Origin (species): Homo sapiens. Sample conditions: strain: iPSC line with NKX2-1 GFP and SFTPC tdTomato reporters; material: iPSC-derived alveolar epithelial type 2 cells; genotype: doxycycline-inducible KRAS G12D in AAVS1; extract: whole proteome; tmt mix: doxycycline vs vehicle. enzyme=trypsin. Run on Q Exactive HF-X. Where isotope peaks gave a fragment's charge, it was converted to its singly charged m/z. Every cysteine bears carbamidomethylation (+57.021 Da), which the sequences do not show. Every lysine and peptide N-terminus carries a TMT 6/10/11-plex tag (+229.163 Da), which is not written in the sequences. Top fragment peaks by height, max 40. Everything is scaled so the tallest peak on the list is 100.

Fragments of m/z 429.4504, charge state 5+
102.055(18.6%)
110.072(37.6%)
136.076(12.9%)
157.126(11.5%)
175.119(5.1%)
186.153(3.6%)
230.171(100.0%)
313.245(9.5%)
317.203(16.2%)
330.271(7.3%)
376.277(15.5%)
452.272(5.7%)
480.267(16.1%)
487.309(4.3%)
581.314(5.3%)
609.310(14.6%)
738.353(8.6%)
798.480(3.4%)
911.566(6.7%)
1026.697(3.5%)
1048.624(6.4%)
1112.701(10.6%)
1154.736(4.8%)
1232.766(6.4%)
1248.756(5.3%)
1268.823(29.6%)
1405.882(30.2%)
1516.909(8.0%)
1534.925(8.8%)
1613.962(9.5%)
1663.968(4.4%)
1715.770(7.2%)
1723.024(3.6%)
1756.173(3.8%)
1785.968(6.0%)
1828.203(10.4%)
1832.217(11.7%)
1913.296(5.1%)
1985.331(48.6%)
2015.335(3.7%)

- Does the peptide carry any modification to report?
  No modification to report.

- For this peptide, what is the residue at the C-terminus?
  Lysine [K].

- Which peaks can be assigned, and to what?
  376.277 (y1), 1026.697 (y4), 1268.823 (y6), 1405.882 (y7), 1534.925 (y8), 1663.968 (y9), 317.203 (b1), 480.267 (b2), 609.310 (b3), 738.353 (b4), 1516.909 (y8-18), 452.272 (a2), 581.314 (a3), 487.309 (int(EK)), 102.055 (Imm-E), 110.072 (Imm-H), 136.076 (Imm-Y), 230.171 (intact tag)

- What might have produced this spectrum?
  SYEEHLEKHRK, probability 99%

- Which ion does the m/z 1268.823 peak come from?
  The peak at m/z 1268.823 is y6: the last 6 residues (LEKHRK), charge 1+.

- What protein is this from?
  Small ribosomal subunit protein uS15m (MRPS15, P82914), residues 138 to 148.

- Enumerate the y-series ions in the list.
  y1, y4, y6, y7, y8 and y9.